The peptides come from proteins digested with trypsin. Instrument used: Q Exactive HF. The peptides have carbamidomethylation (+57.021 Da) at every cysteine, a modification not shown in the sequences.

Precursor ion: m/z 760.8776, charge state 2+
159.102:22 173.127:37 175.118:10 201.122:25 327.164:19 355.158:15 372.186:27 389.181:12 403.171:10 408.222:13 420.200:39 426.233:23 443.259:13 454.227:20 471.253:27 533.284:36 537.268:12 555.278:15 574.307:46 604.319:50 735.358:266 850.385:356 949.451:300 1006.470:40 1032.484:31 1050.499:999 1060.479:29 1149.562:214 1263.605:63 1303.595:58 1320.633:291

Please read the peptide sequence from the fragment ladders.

Precursor (2+) at m/z 760.8776: neutral mass 1519.741 Da.

The y ions, taken from the C-terminus, build up from water plus a proton (19.018):
y1 175.118: +156.100 = R
y 420.200: +245.082 = a gap, perhaps M + N
y 533.284: +113.084 = L/I
y 604.319: +71.035 = A
y 735.358: +131.039 = M
y 850.385: +115.027 = D
y 949.451: +99.066 = V
y 1050.499: +101.048 = T
y 1149.562: +99.063 = V
y 1263.605: +114.043 = N
y 1320.633: +57.028 = G
Delta (MH+ - last y): 200.11 = a gap, perhaps L/I + S, or T + V

b series | from N-terminus | start H+ (1.007):
b2 201.122: +200.115 = a gap, perhaps L/I + S, or T + V
b4 372.186: +171.064 = a gap, perhaps G + N
b5 471.253: +99.067 = V

So far the sequence reads [gap 200.115]GNVTVDMAL[gap 245.082]R, with masses in place of the unread parts. Read L as L or I.

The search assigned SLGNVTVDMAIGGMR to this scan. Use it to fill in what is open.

The gap of 200.115 is SL, calculated 200.116.
The gap of 245.082 is GGM, calculated 245.083.
Its calculated mass is 1519.749 Da, and the precursor gives 1519.741.

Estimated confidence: very strong
Peaks accounted for:
1050.499,y10
850.385,y8
949.451,y9
1320.633,y13
735.358,y7
1149.562,y11
1263.605,y12
1303.595,y13-NH3
604.319,y6
420.200,y4
173.127,a2
533.284,y5
1032.484,y10-H2O
471.253,b5
372.186,b4
201.122,b2
454.227,b5-NH3
555.278,b6-NH3
355.158,b4-NH3
443.259,a5
175.118,y1
403.171,y4-NH3